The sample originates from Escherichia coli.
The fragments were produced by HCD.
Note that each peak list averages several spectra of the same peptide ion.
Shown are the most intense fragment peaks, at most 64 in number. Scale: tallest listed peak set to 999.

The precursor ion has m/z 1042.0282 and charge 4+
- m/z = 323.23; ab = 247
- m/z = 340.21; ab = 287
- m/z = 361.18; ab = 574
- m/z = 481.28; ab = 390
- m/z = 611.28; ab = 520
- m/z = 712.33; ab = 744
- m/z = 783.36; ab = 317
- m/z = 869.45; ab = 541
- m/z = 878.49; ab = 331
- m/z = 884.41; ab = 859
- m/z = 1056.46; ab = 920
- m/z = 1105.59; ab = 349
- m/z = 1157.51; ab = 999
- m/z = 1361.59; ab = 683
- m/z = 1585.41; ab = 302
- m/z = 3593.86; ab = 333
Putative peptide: MIPQISQAPGVVQLVLNFLQELEQQGFTGDTATSYADR (tentative)
Identified fragments:
361.18,y3
481.28,internal PGVVQ
611.28,y5
712.33,y6
783.36,y7
869.45,b8
884.41,y8
1056.46,y10
1157.51,y11
1361.59,y13